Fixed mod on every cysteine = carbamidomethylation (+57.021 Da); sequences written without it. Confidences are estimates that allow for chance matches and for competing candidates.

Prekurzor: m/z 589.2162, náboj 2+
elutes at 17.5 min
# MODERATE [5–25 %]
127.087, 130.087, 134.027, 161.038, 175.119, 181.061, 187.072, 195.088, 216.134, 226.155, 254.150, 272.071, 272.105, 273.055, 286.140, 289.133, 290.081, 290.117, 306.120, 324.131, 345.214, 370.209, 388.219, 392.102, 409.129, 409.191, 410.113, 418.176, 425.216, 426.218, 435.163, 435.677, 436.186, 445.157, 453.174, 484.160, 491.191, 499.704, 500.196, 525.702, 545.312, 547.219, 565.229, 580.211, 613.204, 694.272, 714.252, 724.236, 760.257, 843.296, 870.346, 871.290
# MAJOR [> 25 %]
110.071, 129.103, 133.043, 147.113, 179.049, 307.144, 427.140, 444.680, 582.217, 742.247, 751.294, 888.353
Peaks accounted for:
  147.113 y1 +K
  307.144 y2 +C
  436.186 y3 +E
  565.229 y4 +E
  694.272 y5 +E
  751.294 y6 +G
  888.353 y7 +H
  444.680 y7²⁺
  290.081 b2 +CQ(+0.98)
  427.140 b3 +H
  484.160 b4 +G
  613.204 b5 +E
  742.247 b6 +E
  871.290 b7 +E
  129.103 y1-H2O
  130.087 y1-NH3
  289.133 y2-H2O
  290.117 y2-NH3
  418.176 y3-H2O
  547.219 y4-H2O
  870.346 y7-H2O
  435.677 y7-H2O²⁺
  500.196 y8-H2O²⁺
  272.071 b2-H2O
  273.055 b2-NH3
  409.129 b3-H2O
  410.113 b3-NH3
  724.236 b6-H2O
  133.043 a1
  714.252 a6
  843.296 a7
  580.211 p-H2O²⁺
  187.072 internal-GE
  195.088 internal-HG
  324.131 internal-Q(+0.98)HG
  445.157 internal-GEEE
  453.174 internal-Q(+0.98)HGE
  110.071 imm. H
Candidate: CQ(+0.98)HGEEECK
Probability correct: 99%
Mods: deamidation on Q2 | Formula: C44H68N14O20S2 | Monoisotopic mass: 1176.4176 Da | Precursor mass error: +0.2 ppm | Share of listed intensity explained: 71% | Source protein: Gamma-interferon-inducible lysosomal thiol reductase (IFI30, P13284) | Position in protein: 117-125 | Neutral mass: 1176.418 Da | Order not shown by the fragments: C1-Q2

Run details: The biological material was derived from Homo sapiens. Sample conditions: clinical group: histologically normal; time: fetal; material: placenta; extract: basic reversed-phase peptide fractionation; method: basic reversed-phase fractionation, LTQ Orbitrap Elite; fraction: 11. Proteins were proteolysed with trypsin. Peptides were fragmented with HCD.